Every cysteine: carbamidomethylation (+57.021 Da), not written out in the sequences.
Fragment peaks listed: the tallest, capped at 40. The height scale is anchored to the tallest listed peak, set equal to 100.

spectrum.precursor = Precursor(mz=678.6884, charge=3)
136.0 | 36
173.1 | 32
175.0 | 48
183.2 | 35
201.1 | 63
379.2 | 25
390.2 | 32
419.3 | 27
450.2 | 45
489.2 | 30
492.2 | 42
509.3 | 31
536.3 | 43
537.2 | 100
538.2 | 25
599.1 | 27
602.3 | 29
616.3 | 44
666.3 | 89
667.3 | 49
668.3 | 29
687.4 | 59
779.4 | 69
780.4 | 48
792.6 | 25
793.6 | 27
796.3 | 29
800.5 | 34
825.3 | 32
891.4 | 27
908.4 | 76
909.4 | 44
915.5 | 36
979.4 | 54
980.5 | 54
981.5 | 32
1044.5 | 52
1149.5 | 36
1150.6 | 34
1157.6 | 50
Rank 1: VTSPGGTTIAGIAELESAGFR (prob. 0.99)
Mods: none
Monoisotopic mass: 2033.0429 Da
Mass error: +0.2 ppm
Intensity explained: 52%
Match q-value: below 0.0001
Protein match: Pyrroline-5-carboxylate reductase (proC, Q10V93)
Protein's organism: Trichodesmium erythraeum
Residues whose order the peaks leave open: V1-T2, S3-P4, G5-A10, G11-I12, G19-F20
Annotation: {"173.1": "a2", "175.0": "y1", "201.1": "b2", "379.2": "y3", "390.2": "y7^2", "450.2": "y4", "537.2": "y5", "538.2": "y5 13C", "602.3": "y12-NH3^2 or y12-H2O^2", "666.3": "y6", "779.4": "y7", "792.6": "b17^2", "796.3": "b9-H2O", "825.3": "y17^2", "891.4": "y8-NH3", "908.4": "y8", "909.4": "y8 13C", "979.4": "y9", "1149.5": "y11"}

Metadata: Sample organism: Trichodesmium erythraeum IMS101. Experimental condition: strain: IMS101. Proteins were subjected to digestion with trypsin. Instrument used: Orbitrap Fusion. Fragment m/z values are accurate only to about 0.5.